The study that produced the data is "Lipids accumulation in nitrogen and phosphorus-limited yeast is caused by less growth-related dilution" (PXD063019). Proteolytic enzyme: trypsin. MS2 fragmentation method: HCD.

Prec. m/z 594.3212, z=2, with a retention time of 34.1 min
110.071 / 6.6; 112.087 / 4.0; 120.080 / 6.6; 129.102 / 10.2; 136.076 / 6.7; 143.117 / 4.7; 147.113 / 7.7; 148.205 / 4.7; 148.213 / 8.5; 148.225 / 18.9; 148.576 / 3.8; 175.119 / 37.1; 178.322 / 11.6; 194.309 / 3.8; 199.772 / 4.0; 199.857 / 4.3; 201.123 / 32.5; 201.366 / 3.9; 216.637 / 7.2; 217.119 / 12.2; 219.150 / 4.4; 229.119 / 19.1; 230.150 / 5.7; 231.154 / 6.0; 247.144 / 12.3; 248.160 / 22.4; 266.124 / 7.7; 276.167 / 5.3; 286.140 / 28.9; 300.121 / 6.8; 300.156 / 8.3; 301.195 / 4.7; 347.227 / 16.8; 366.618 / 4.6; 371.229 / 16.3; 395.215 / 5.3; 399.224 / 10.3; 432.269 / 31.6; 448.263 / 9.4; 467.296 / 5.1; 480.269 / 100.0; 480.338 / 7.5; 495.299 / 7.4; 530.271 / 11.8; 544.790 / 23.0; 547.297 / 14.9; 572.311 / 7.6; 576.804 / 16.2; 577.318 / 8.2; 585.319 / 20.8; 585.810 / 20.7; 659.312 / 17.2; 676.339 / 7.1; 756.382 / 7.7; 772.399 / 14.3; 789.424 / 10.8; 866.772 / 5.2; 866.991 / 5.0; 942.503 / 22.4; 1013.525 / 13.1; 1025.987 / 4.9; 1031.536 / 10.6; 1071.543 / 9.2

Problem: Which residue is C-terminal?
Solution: R = arginine.

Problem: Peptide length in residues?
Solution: A total of 10 residues.

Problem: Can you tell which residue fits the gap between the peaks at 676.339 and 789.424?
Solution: That is a gap of 113.085, so it matches leucine or isoleucine (L/I) (residue mass 113.084).

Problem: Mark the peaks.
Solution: 175.12 -> y1 +R, 432.27 -> y3 +TR, 547.30 -> y4 +D, 676.34 -> y5 +E, 789.42 -> y6 +L, 395.22 -> y6^2, 480.27 -> y8^2 +GL, 544.79 -> y9^2 +E, 229.12 -> b2 +VE, 286.14 -> b3 +G, 399.22 -> b4 +L, 756.38 -> b7 +LED, 1013.53 -> b9 +TR, 530.27 -> y4-NH3, 659.31 -> y5-NH3, 772.40 -> y6-NH3, 942.50 -> y8-NH3, 1071.54 -> y9-NH3, 201.12 -> a2, 371.23 -> a4, 585.32 -> p-H2O^2, 585.81 -> p-NH3^2, 300.16 -> int EGL, 112.09 -> R-NH3 immonium

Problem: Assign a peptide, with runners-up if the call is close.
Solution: VEGLLEDTRR (firm)

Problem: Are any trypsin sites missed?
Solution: Missed cleavages: 1; C-terminal to R9.

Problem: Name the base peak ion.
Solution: The annotation at m/z 480.269 is y8^2, which stands for the last 8 residues (GLLEDTRR), charge 2+.

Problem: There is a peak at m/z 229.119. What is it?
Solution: At m/z 229.119: b2, corresponding to the first 2 residues (VE), charge 1+.

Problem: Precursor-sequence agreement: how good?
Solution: The m/z calculates to 594.3226, so the error is -2.3 ppm.